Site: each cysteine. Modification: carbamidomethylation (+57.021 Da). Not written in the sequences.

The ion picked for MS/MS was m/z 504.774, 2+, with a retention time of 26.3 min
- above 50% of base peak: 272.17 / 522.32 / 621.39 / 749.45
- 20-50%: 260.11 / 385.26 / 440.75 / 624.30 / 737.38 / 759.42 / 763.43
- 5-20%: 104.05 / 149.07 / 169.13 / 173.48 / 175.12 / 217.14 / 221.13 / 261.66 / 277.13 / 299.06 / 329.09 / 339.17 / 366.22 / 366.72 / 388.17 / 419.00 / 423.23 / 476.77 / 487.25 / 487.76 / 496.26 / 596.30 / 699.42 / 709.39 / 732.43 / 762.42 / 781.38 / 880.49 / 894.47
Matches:
1. GAMQVHIPR (0.99)
Chemical formula: C43H73N15O11S; Matched intensity: 70%; From protein: Thyroid receptor interacting protein (rqt4, B6JZQ1); Residues: 482-490; Observed mass: 1007.533 Da; Order not fixed by the main ion series: G1-A2
Peak identities: 175.12 y1; 272.17 y2; 385.26 y3; 522.32 y4; 261.66 y4++; 621.39 y5; 749.45 y6; 880.49 y7; 440.75 y7++; 260.11 b3; 388.17 b4; 624.30 b6; 737.38 b7; 732.43 y6-NH3; 366.72 y6-NH3++; 596.30 a6; 709.39 a7; 496.26 prec-NH3++; 104.05 Imm-M

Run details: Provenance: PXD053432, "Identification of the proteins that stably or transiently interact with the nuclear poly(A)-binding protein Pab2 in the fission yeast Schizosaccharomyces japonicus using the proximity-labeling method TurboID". Taxonomy: Schizosaccharomyces japonicus. Sample details: material: vegetative cells; genotype: Pab2-TurboID fusion; treatment: bait: Pab2-TurboID proximity labeling; extract: streptavidin enrichment of biotinylated proteins. Protease used: trypsin. Instrument = Orbitrap Fusion; fragmentation = HCD.